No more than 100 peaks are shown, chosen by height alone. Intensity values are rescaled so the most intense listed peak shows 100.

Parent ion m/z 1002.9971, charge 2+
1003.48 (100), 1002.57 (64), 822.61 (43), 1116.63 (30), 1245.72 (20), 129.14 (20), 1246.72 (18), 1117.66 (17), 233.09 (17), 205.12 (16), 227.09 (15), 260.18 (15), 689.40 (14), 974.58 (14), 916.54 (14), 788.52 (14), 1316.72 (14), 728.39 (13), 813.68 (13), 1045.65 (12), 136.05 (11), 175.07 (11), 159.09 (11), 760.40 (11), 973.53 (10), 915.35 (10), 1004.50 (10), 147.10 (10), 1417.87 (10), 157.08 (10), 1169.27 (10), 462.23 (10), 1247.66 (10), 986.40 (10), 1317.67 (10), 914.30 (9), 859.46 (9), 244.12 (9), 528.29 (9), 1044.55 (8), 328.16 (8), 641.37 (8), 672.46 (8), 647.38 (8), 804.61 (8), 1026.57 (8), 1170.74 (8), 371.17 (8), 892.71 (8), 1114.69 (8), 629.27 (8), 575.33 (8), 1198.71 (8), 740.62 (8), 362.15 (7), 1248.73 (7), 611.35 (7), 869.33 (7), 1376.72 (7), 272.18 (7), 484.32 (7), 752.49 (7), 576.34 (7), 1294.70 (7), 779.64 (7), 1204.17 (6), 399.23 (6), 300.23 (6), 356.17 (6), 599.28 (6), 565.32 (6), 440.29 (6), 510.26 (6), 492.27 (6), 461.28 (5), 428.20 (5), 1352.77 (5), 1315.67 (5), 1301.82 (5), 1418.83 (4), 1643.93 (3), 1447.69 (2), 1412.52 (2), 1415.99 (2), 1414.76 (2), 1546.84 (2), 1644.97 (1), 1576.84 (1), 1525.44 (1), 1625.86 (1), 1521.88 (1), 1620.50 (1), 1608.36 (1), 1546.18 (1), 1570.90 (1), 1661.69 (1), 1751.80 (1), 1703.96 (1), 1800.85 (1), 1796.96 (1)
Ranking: {"TMEPETAELSQVNLSDLK": "99%"}
Mods: none
From protein: Histone-lysine N-methyltransferase, H3 lysine-36 specific (Nsd1, O88491)
Location: 613-630
Protein's organism: Mus musculus
Residues the ladder does not order: T1-M2, L9-S10, S15-D16
Matched peaks: 129.14 -> y1-H2O, 147.10 -> y1, 205.12 -> a2, 233.09 -> b2, 260.18 -> y2, 362.15 -> b3, 462.23 -> y4, 575.33 -> y5, 672.46 -> y6-NH3, 689.40 -> y6, 760.40 -> b7, 788.52 -> y7, 822.61 -> y15(2+), 916.54 -> y8, 1116.63 -> y10, 1117.66 -> y10 M+1, 1245.72 -> y11, 1246.72 -> y11 M+1, 1316.72 -> y12, 1317.67 -> y12 M+1, 1412.52 -> b13-H2O, 1417.87 -> y13, 1418.83 -> y13 M+1, 1546.84 -> y14, 1625.86 -> y15-H2O, 1643.93 -> y15, 1644.97 -> y15 M+1

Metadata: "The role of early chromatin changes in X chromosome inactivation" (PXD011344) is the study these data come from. The sample under study is from Mus musculus. Sample conditions: strain: TX1072 female embryonic stem cell line or derived clone; material: embryonic stem cell nuclear extract; extract: anti-FLAG immunoprecipitation, on-bead digest. Protease used: trypsin. MS/MS on Orbitrap Fusion, fragmentation by HCD. The fragment scans are low resolution (about ±0.5 m/z).